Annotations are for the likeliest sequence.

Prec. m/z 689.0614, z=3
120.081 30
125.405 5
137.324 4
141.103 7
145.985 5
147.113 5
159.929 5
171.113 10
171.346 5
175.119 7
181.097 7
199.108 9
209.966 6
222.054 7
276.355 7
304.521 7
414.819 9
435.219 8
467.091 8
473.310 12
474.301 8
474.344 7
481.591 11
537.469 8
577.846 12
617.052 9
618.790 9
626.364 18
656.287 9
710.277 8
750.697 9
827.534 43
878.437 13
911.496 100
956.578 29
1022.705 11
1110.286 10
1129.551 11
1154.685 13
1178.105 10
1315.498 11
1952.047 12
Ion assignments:
y1+ 147.113
IG internal 171.113
PT-H2O internal 181.097
PT internal 199.108
y5+ 473.310
y12++ 577.846
b6+ 626.364
y9+ 827.534
b9+ 911.496
y10+ 956.578
y12+ 1154.685
First choice: IRDGALIGDPTEGALLALAAK [highly likely, 90%]
Modified residues: none; Elemental formula: C91H157N25O29; Monoisotopic mass: 2064.1579 Da; Matched intensity: 48%; Bonds covered: 6 of 20; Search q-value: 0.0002; Protein: Metal-transporting ATPase (THSYN_26480, A0A2K8UF06); Protein positions: 391-411; Organism: Candidatus Thiodictyon; Residues whose order the peaks leave open: I1-L6, I7-D9, P10-T11, G13-L16, A17-A20

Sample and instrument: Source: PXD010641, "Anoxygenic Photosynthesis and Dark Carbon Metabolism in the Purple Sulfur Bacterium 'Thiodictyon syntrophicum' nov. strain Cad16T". Sample: Candidatus Thiodictyon syntrophicum str. Cad16. The sample: strain: Cad16T; genome: GCA_002813775.1; material: cells from in situ dialysis bag culture; medium: autotrophic Pfennig's medium II; setting: Lake Cadagno chemocline, in situ. Digestion: trypsin. Instrument = Q Exactive; fragmentation = HCD.